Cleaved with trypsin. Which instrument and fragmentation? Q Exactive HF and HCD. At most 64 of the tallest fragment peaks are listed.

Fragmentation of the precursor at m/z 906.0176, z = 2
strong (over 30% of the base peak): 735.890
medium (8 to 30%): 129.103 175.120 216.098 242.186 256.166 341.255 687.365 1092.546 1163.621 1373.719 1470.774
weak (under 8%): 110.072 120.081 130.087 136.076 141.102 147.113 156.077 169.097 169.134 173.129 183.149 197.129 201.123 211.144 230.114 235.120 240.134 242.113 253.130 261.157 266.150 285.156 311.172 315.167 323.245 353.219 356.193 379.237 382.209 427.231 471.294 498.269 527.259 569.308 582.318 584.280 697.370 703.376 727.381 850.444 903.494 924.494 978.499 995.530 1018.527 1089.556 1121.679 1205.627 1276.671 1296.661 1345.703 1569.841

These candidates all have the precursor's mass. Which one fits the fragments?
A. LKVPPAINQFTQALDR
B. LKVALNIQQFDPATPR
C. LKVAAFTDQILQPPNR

A. Matching the b and y ions to the spectrum gives 14 for A, 6 for B and 6 for C.

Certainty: 99%
Assignments:
  120.081 Imm-F
  141.102 int PA-CO
  169.097 int PA
  169.134 int VP-CO
  175.120 y1
  197.129 int VP
  230.114 int TQ
  242.186 b2
  266.150 int PPA
  323.245 b3-H2O
  341.255 b3
  356.193 int INQ
  379.237 int PPAI
  427.231 int AINQ
  687.365 y12(2+)
  703.376 y6
  727.381 y13-NH3(2+)
  735.890 y13(2+)
  850.444 y7
  978.499 y8
  1092.546 y9
  1205.627 y10
  1276.671 y11
  1373.719 y12
  1470.774 y13
  1569.841 y14